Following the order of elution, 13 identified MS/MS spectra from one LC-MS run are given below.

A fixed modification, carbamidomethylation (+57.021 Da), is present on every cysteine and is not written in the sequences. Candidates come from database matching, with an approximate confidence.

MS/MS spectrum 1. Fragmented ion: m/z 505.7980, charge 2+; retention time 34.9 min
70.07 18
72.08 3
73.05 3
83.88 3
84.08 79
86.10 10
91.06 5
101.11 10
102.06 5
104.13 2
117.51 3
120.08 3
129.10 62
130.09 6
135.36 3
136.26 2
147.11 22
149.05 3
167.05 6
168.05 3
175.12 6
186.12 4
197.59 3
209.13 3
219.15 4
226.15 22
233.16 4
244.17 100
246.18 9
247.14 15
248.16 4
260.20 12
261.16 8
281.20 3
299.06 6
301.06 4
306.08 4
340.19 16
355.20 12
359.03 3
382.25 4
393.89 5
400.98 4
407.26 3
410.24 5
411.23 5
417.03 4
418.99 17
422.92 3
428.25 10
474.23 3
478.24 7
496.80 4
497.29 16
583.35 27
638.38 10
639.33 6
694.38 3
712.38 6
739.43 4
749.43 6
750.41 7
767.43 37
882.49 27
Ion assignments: y1 +K (147.11), y2 +P (244.17), y5 +PIE (583.35), y6 +E (712.38), y8 +GL (882.49), b2 +KG (186.12), b4 +LE (428.25), b6 +PI (638.38), b7 +E (767.43), y1-H2O (129.10), y1-NH3 (130.09), y2-H2O (226.15), y3-H2O (355.20), y6-H2O (694.38), b3-H2O (281.20), b4-H2O (410.24), b4-NH3 (411.23), b7-NH3 (750.41), a1 (101.11), a7 (739.43), precursor-H2O++ (496.80), precursor-NH3++ (497.29), internal LEP (340.19), imm. P (70.07), imm. K-NH3 (84.08), imm. L/I (86.10), imm. E (102.06)
Putative IDs:
1. KGLEPIEPK 0.99
Precursor mass error: +0.6 ppm
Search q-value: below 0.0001

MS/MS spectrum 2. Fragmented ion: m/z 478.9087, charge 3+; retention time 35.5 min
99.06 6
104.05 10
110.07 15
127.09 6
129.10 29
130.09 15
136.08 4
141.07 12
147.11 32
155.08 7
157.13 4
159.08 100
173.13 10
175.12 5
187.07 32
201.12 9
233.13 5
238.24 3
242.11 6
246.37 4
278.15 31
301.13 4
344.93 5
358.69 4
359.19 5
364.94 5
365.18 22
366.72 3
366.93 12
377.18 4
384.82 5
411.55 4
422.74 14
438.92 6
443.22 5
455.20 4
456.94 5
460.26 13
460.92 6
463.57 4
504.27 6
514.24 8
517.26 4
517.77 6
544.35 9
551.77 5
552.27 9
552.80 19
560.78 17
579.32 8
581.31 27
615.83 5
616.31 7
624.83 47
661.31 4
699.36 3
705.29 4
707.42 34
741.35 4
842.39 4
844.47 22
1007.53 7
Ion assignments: y1 +K (147.11), y4 +QLR (544.35), y5 +Y (707.42), y6 +H (844.47), y6++ (422.74), y7 +Y (1007.53), y7++ (504.27), y8++ +P (552.80), y9++ +G (581.31), y10++ +S (624.83), b2 +DA (187.07), y1-H2O (129.10), y1-NH3 (130.09), y10-H2O++ (615.83), y10-NH3++ (616.31), a2 (159.08), internal GP-CO (127.09), internal GP (155.08), internal SGP (242.11), internal YH (301.13), imm. H (110.07), imm. Y (136.08)
Putative IDs:
1. DASGPYHYQLRK 0.99
Precursor mass error: -0.6 ppm
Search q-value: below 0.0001

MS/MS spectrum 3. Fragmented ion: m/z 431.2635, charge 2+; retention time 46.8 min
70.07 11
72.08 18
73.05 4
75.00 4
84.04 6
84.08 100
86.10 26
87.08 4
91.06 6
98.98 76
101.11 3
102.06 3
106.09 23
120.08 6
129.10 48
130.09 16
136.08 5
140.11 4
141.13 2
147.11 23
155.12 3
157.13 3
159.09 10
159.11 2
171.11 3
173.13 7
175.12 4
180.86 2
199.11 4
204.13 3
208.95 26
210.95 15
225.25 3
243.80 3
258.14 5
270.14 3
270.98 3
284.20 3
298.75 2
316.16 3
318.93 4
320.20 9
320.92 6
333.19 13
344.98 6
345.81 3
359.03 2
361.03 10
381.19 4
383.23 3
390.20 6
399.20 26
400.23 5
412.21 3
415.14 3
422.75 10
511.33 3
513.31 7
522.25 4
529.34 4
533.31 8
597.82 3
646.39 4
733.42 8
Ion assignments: y1 +K (147.11), y2 +W (333.19), y4 +SL (533.31), y5 +L (646.39), y6 +S (733.42), b5 (529.34), y1-H2O (129.10), y1-NH3 (130.09), y2-NH3 (316.16), b2-NH3 (199.11), b5-H2O (511.33), a1 (101.11), precursor-NH3++ (422.75), imm. K-NH3 (84.08), imm. L/I (86.10), imm. W (159.09)
Putative IDs:
1. KSLSLWK 0.99
Precursor mass error: +0.5 ppm
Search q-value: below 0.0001

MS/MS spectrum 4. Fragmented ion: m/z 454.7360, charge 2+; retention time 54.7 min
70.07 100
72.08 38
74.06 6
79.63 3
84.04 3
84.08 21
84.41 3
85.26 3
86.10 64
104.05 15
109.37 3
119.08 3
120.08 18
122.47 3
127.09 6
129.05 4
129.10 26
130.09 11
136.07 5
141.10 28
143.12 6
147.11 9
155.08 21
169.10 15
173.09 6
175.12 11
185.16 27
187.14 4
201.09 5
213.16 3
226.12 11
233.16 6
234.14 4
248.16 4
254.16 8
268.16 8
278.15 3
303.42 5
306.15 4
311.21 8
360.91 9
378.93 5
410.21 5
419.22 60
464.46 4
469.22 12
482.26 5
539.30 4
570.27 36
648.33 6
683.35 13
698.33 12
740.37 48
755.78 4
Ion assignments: y1 +R (175.12), y3 +YM (469.22), y4 +T (570.27), y5 +L (683.35), y6 +G (740.37), y7++ +P (419.22), b2 +AP (169.10), b3 +G (226.12), y7-H2O++ (410.21), a2 (141.10), internal PG-CO (127.09), internal PG (155.08), internal PGL (268.16), imm. P (70.07), imm. T (74.06), imm. L/I (86.10), imm. M (104.05), imm. Y (136.07)
Putative IDs:
1. APGLTYMR 0.99
Precursor mass error: -1.2 ppm
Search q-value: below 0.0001

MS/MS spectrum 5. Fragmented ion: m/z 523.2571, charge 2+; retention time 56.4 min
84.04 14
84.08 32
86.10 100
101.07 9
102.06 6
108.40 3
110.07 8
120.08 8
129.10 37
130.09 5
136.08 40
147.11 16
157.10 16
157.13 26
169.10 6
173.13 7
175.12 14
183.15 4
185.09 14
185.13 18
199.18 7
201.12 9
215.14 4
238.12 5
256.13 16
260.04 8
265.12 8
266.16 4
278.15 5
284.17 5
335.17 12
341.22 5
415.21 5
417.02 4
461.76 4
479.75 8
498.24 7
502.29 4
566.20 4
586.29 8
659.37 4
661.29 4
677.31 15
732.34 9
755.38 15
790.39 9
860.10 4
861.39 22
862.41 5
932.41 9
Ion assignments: y1 +K (147.11), y2 +M (278.15), y3 +G (335.17), y4 +Y (498.24), y5 +Y (661.29), y6 +A (732.34), y7 +E (861.39), y8 +A (932.41), b2 +LA (185.13), y1-H2O (129.10), y1-NH3 (130.09), a2 (157.13), imm. E-H2O (84.04), imm. K-NH3 (84.08), imm. L/I (86.10), imm. E (102.06), imm. Y (136.08)
Putative IDs:
1. LAEAYYGMK 0.99
Precursor mass error: +4.4 ppm
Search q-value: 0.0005
Probable co-eluting peptide: SPALFDMHK (2+), giving b2 (185.09), b3 (256.13), y2 (284.17), y3 (415.21), y5 (677.31), y6 (790.39)

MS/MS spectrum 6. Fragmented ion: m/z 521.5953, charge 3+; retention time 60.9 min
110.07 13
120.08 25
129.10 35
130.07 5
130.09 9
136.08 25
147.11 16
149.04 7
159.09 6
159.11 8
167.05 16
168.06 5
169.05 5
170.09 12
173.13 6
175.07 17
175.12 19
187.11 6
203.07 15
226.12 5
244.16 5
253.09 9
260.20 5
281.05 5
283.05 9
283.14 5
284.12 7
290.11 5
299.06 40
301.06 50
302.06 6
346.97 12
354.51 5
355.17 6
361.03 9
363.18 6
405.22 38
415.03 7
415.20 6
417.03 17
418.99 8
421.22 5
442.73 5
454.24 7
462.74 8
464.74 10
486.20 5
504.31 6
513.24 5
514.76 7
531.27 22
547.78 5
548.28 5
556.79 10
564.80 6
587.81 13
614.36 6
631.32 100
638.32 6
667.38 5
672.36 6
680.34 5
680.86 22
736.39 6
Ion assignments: y1 +R (175.12), y6++ (405.22), y7++ +D (462.74), y8++ +H (531.27), y9++ +L (587.81), y10++ +S (631.32), y10+++ (421.22), y11++ +V (680.86), y11+++ (454.24), b2 +DS (203.07), y4-NH3++ (283.14), b3-H2O (284.12), a2 (175.07), internal SV-CO (159.11), internal SV (187.11), internal HD (253.09), imm. H (110.07), imm. F (120.08), imm. Y (136.08)
Putative IDs:
1. DSVSLHDARFPYR 0.99
Precursor mass error: +0.2 ppm
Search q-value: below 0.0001

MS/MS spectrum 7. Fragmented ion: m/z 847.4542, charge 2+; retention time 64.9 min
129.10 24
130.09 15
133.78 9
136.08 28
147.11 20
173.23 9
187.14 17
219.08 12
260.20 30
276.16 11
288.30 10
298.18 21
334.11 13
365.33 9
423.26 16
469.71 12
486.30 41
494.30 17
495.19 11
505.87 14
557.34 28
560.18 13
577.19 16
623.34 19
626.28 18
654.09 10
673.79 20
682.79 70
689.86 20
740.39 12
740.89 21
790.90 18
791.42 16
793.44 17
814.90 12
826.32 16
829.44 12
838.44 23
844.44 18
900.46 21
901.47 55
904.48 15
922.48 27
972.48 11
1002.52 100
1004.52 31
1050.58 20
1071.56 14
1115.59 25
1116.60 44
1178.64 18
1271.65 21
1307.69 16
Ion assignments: y1 +K (147.11), y2 +I (260.20), y3 +Y (423.26), y4 +A (494.30), y5 +E (623.34), y7 +AV (793.44), y8 +E (922.48), y9 +K (1050.58), y10 +Q (1178.64), y11 +E (1307.69), y12++ +A (689.86), y13++ +T (740.39), y14++ +T (790.90), b10 (1071.56), b12 +EA (1271.65), y1-H2O (129.10), y1-NH3 (130.09), y8-H2O (904.48), b3-H2O (298.18), a2 (187.14), imm. Y (136.08), y13++ M+1 (740.89)
Putative IDs:
1. ITTAEQKEAVEAYIK 0.99
Precursor mass error: +0.3 ppm
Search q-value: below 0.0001
Probable co-eluting peptide: GDADAM[+15.9949]ITGGTEAPLTR (2+), giving y2 (276.16), y4 (486.30), y5 (557.34), y9 (901.47), y10 (1002.52)

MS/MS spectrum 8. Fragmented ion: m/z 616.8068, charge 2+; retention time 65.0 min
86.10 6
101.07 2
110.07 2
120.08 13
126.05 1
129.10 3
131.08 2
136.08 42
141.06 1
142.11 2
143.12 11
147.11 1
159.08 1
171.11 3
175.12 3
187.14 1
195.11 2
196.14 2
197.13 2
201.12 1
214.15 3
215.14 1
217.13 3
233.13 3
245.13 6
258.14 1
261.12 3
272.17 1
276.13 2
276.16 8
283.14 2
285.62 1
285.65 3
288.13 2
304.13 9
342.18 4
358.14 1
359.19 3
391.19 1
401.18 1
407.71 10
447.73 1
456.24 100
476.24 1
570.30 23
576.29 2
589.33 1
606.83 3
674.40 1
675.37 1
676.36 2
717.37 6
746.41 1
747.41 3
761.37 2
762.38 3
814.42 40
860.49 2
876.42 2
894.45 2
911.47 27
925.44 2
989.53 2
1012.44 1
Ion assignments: y1 +R (175.12), y5 (570.30), y5++ (285.65), y6 +F (717.37), y6++ (359.19), y7 +P (814.42), y7++ (407.71), y8 +P (911.47), y8++ (456.24), b2 +GT (159.08), y3-NH3 (342.18), y8-NH3 (894.45), y8-NH3++ (447.73), b2-H2O (141.06), b3-H2O (304.13), b4-H2O (401.18), a2 (131.08), internal PP (195.11), internal PF-CO (217.13), internal YP-CO (233.13), internal PF (245.13), internal YP (261.12), imm. F (120.08), imm. Y (136.08)
Putative IDs:
1. GTYPPFPNSPR 0.99
Precursor mass error: +0.4 ppm
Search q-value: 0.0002

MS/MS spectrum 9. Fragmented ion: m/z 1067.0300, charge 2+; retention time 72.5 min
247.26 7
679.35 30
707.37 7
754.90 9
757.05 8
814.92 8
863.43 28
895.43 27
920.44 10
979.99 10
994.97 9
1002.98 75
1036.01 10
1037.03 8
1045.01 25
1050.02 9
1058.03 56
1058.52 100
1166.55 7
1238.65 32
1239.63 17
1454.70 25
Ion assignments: y5 (679.35), y7 +TD (895.43), y9 +RD (1166.55), b11 (1238.65), b13 +TD (1454.70), b15++ +RD (863.43), b16++ +N (920.44), b7-H2O (707.37), precursor-H2O++ (1058.03), precursor-NH3++ (1058.52)
Putative IDs:
1. TGQPLEVIERDTDRDNFK 0.90
Precursor mass error: -2.0 ppm
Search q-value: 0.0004

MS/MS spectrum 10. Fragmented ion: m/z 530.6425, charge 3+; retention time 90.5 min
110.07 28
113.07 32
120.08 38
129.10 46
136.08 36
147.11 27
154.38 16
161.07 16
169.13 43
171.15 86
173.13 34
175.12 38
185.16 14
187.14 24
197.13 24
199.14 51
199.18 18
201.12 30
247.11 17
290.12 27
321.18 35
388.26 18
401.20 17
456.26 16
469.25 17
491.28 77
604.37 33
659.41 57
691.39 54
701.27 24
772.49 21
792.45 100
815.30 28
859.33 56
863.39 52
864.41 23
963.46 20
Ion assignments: y1 +K (147.11), y3 +SS (321.18), y5 +GL (491.28), y6 +I (604.37), y7 +S (691.39), y8 +T (792.45), b2 +VV (199.14), y1-H2O (129.10), a2 (171.15)
Putative IDs:
1. VVVTGTGAITSIGLSSK 0.90
Precursor mass error: +1.3 ppm
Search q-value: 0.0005
Probable co-eluting peptide: GMTLSIALAGK (2+), giving b3 (290.12), y4 (388.26), y7 (659.41), y8 (772.49)

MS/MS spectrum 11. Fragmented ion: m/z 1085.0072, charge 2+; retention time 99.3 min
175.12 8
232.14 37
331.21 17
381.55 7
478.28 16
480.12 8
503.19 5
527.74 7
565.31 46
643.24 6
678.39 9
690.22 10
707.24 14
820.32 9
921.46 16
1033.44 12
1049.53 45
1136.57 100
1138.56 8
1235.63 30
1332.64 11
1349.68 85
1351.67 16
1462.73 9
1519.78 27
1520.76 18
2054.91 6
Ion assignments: y1 +R (175.12), y2 +G (232.14), y3 +V (331.21), y4 +F (478.28), y5 +S (565.31), y6 +I (678.39), y8 +NE (921.46), y10 +GA (1049.53), y11 +S (1136.57), y12 +V (1235.63), y13 +N (1349.68), y15 +GI (1519.78), b4 (503.19), b6 +M[+15.9949]G (707.24), b7 +I (820.32), b9 +NV (1033.44), y13-NH3 (1332.64), b6-NH3 (690.22), internal DCM[+15.9949]G (480.12)
Putative IDs:
1. LNDCM[+15.9949]GINVSGANEISFVGR 0.99
Precursor mass error: +0.4 ppm
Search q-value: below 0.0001

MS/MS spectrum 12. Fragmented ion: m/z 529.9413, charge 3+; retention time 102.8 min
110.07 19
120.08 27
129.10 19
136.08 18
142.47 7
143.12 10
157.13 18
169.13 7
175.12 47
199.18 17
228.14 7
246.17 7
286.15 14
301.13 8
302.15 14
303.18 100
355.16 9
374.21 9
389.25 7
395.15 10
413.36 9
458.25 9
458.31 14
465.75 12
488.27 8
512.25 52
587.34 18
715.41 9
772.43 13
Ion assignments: y1 +R (175.12), y4 +AVL (458.31), y5 +E (587.34), y6 +Q (715.41), y7 +G (772.43), a2 (199.18)
Putative IDs:
1. LIDMDEVGQEAVLR 0.90
Precursor mass error: +2.9 ppm
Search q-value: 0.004

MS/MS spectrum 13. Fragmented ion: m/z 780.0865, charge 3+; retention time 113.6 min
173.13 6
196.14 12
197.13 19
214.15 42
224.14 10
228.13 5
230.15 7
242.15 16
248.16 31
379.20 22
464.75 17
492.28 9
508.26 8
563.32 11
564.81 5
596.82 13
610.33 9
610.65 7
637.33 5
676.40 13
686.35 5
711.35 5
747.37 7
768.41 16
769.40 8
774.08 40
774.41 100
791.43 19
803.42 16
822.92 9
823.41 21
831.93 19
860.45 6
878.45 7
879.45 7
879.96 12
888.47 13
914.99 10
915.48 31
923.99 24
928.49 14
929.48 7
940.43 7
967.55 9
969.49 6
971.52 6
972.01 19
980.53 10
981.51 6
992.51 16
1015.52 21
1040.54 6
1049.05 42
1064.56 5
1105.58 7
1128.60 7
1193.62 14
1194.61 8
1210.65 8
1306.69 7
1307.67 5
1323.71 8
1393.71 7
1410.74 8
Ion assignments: y2 +TK (248.16), y3 +M (379.20), y4 +I (492.28), y5 +A (563.32), y6 +I (676.40), y7 +D (791.43), y8 +H (928.49), y8++ (464.75), y9 +S (1015.52), y9++ (508.26), y10 +L (1128.60), y10++ (564.81), y12++ +NE (686.35), y15++ +RVE (878.45), y17++ +LD (992.51), y18++ +I (1049.05), y19++ +I (1105.58), b2 +QI (242.15), b8 (967.55), b10 +NE (1210.65), b11 +L (1323.71), b12 +S (1410.74), b13++ +H (774.41), b14++ +D (831.93), b15++ +I (888.47), b16++ +A (923.99), b17++ +I (980.53), y2-H2O (230.15), y18-NH3++ (1040.54), b2-H2O (224.14), b9-NH3 (1064.56), b10-NH3 (1193.62), b10-H2O++ (596.82), b11-NH3 (1306.69), b12-NH3 (1393.71), b14-H2O++ (822.92), b14-NH3++ (823.41), b15-H2O++ (879.45), b15-NH3++ (879.96), b16-H2O++ (914.99), b16-NH3++ (915.48), b17-H2O++ (971.52), b17-NH3++ (972.01), a2 (214.15), precursor-H2O+++ (774.08)
Putative IDs:
1. QIILDRVENELSHDIAIMTK 0.99
Precursor mass error: +0.6 ppm
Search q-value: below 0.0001

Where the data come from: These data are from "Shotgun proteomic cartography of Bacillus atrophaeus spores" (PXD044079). Sample origin: Bacillus atrophaeus ATCC 9372. Proteolytic enzyme: trypsin. Recorded on Q Exactive HF.